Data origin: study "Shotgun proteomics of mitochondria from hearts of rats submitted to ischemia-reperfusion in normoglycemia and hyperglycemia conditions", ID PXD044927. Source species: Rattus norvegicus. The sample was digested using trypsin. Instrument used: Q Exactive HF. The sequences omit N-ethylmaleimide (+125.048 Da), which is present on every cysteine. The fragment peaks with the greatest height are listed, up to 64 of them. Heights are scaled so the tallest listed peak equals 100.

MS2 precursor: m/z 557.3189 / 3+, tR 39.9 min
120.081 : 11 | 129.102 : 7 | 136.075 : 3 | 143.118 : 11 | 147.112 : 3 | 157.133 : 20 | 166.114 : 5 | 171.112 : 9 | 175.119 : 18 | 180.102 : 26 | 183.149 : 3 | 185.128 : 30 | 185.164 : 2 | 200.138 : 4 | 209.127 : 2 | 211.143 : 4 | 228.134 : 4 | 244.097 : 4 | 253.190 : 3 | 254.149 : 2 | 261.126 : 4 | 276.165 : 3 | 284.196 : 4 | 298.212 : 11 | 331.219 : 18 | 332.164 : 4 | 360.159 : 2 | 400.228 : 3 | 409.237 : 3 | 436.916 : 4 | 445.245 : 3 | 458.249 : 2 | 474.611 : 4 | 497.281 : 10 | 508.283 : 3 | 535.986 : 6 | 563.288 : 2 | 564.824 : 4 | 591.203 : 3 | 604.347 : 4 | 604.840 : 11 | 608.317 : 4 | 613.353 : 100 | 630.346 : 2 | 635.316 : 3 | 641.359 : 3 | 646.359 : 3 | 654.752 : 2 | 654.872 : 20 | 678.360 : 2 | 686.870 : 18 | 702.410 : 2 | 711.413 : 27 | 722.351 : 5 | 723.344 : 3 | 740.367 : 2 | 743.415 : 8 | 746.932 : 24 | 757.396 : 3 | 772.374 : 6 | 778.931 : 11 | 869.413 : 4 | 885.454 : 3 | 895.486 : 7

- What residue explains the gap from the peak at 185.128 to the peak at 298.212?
  Gap of 113.084 observed, consistent with residue mass 113.084 for leucine or isoleucine (L/I).

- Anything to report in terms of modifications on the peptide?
  Yes. To be listed: oxidation on M4.

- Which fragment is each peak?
  175.119 y(1) +R; 331.219 y(2) +R; 166.114 y(2)(2+); 508.283 y(8)(2+); 564.824 y(9)(2+) +L; 613.353 y(10)(2+) +P; 686.870 y(11)(2+) +M[Oxidation]; 458.249 y(11)(3+); 743.415 y(12)(2+) +L; 778.931 y(13)(2+) +A; 185.128 b(2) +IA; 298.212 b(3) +L; 445.245 b(4) +M[Oxidation]; 757.396 y(6)-NH3; 885.454 y(7)-NH3; 604.840 y(10)-NH3(2+); 654.872 y(11)-CH4SO(2+); 678.360 y(11)-NH3(2+); 711.413 y(12)-CH4SO(2+); 746.932 y(13)-CH4SO(2+); 157.133 a(2); 535.986 p-CH4SO(3+); 183.149 int PL-CO; 211.143 int PL; 261.126 int LM[Oxidation]; 332.164 int ALM[Oxidation]; 400.228 int KDR

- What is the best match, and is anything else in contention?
  IALM[Oxidation]PLLQAEKDRR
Assignment confidence: 99%
Could also be: none